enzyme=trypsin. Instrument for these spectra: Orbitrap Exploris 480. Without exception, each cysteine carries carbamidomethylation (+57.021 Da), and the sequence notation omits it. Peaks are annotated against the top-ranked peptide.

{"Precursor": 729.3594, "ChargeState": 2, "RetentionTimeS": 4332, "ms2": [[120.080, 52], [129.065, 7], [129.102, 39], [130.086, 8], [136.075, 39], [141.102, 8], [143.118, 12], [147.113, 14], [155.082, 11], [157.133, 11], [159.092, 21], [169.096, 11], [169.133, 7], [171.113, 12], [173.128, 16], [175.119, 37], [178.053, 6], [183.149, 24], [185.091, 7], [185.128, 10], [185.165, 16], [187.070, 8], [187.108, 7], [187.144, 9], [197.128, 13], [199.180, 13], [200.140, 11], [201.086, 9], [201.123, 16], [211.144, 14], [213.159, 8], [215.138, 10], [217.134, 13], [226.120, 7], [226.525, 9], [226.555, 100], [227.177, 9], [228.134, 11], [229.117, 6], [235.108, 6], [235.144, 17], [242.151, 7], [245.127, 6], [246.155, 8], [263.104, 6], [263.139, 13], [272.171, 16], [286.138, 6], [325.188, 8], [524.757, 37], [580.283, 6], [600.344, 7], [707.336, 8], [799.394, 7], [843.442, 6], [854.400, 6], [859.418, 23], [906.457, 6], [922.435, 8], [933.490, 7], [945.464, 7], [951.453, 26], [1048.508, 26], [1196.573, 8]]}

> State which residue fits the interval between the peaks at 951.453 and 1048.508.
With a residue mass of 97.053, proline (P) matches the gap of 97.055.

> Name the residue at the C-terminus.
R, that is, arginine.

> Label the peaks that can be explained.
175.119 (y1); 707.336 (y7); 854.400 (y8); 951.453 (y9); 1048.508 (y10); 524.757 (y10^2); 263.139 (b2); 245.127 (b2-H2O); 235.144 (a2); 120.080 (imm. F); 136.075 (imm. Y)

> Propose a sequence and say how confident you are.
YVFPPFSTGETGR [0.99]

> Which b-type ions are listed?
b2.

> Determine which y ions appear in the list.
y1, y7, y8, y9 and y10.